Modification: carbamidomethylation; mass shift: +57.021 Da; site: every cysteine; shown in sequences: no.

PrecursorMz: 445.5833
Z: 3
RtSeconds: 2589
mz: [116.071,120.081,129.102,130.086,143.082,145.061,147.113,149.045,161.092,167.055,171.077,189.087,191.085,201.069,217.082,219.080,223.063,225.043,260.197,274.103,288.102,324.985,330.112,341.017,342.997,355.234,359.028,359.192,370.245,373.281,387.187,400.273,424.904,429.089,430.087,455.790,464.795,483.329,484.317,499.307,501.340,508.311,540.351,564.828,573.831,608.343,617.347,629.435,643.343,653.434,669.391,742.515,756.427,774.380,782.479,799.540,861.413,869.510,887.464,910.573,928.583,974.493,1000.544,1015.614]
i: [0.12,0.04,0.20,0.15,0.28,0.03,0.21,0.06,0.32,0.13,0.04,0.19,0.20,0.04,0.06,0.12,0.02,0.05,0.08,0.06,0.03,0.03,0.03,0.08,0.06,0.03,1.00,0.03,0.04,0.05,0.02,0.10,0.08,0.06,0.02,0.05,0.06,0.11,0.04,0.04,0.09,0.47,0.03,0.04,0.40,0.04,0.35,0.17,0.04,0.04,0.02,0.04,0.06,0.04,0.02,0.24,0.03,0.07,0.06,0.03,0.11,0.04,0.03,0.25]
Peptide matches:
1. TSMSEGIKQLLK (0.99)
Mass error: +0.4 ppm; Protein: Serine/threonine-protein kinase 35 (STK35, Q8TDR2); Protein's organism: Homo sapiens; Observed mass: 1333.728 Da
Peak annotations: y9(2+) at 508.31; y10(2+) at 573.83; y11(2+) at 617.35; a2 at 161.09; y9 at 1015.61; y7 at 799.54; y1 at 147.11; internal SM-CO at 191.09; y1-H2O at 129.10; b2 at 189.09; y5 at 629.44; y1-NH3 at 130.09; internal SM at 219.08; y8 at 928.58; y4-H2O at 483.33; y7(2+) at 400.27; y4 at 501.34; y2 at 260.20; internal SEG at 274.10; y8(2+) at 464.80; internal SE at 217.08; y8-H2O(2+) at 455.79; y3 at 373.28; y11-H2O(2+) at 608.34; y4-NH3 at 484.32; b2-H2O at 171.08; internal SM-H2O at 201.07; internal IKQ at 370.25; y6 at 742.52; y10-H2O(2+) at 564.83; y9-H2O(2+) at 499.31; internal QLL at 355.23; y8-H2O at 910.57; internal SEGI at 387.19

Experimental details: Source species: Homo sapiens. The digesting enzyme was trypsin. The data were collected using HCD fragmentation.